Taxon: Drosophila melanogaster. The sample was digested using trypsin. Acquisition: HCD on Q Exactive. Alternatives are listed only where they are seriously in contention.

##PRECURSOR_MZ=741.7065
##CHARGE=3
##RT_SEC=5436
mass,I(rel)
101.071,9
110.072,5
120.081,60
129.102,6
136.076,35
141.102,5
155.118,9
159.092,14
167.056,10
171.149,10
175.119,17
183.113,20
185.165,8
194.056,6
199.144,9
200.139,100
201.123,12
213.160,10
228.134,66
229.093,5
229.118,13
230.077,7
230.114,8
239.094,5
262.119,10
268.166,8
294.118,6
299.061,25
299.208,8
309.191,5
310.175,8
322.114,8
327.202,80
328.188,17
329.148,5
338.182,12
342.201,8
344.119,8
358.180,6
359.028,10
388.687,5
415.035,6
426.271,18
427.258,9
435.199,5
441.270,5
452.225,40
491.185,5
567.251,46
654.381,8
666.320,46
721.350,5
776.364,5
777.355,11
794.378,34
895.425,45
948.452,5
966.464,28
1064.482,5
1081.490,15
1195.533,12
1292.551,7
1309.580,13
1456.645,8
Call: NLVVLDLFNNDATQVDNYR
Est. probability: 99%
Lower-ranked matches: nothing close
Modified residues: none
Formula: C97H151N27O33
Calculated monoisotopic mass: 2222.0968 Da
Error: +0.4 ppm
Explained intensity: 84%
Backbone bonds with an ion: 16 of 18
Observed mass: 2222.098 Da
Peak assignments: 101.071: imm(Q), 120.081: imm(F), 136.076: imm(Y), 171.149: internal-VV-CO, 175.119: y1, 185.165: internal-LV-CO, 199.144: internal-VV, 200.139: a2, 201.123: internal-LD-CO, 213.160: internal-LV, 228.134: b2, 229.093: internal-NN, 229.118: internal-LD, 230.077: internal-ND, 230.114: internal-TQ, 262.119: internal-FN, 299.208: a3, 309.191: b3-H2O, 310.175: b3-NH3, 327.202: b3, 328.188: internal-VLD, 329.148: internal-VDN, 338.182: y2, 342.201: internal-LDL, 344.119: internal-NND, 388.687: y6-H2O++, 426.271: b4, 435.199: y3-NH3, 441.270: internal-VLDL, 452.225: y3, 491.185: internal-FNND, 567.251: y4, 654.381: b6, 666.320: y5, 776.364: y6-H2O, 777.355: y6-NH3, 794.378: y6, 895.425: y7, 948.452: y8-H2O, 966.464: y8, 1081.490: y9, 1195.533: y10, 1292.551: y11-NH3, 1309.580: y11, 1456.645: y12